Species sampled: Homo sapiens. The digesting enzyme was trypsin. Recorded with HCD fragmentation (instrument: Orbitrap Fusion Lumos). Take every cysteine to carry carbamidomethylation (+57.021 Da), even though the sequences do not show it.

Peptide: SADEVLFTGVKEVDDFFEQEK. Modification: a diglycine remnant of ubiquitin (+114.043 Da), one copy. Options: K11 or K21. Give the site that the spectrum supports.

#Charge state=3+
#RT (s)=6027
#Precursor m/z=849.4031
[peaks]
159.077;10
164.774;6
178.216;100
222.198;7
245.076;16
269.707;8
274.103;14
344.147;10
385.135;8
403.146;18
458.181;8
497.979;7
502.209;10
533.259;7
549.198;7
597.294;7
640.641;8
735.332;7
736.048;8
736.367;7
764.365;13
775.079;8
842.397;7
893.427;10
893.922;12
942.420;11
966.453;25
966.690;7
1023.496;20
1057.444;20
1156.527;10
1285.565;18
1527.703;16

Evidence: y7 at 942.420, y8 at 1057.444 and y10 at 1285.565. Fits K11. Does not fit K21. Localized to K11: SADEVLFTGVK(gg)EVDDFFEQEK.

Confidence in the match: 99%
Peak labels:
966.45: y15²⁺
1057.44: y8
403.15: b4
1285.57: y10
245.08: internal DE
1527.70: y11
274.10: b3
764.37: y11²⁺
942.42: y7
344.15: internal DEV
159.08: b2
1156.53: y9
502.21: b5
385.14: b4-H2O
842.40: y13²⁺
736.37: b13-H2O²⁺
597.29: b6-H2O
533.26: y4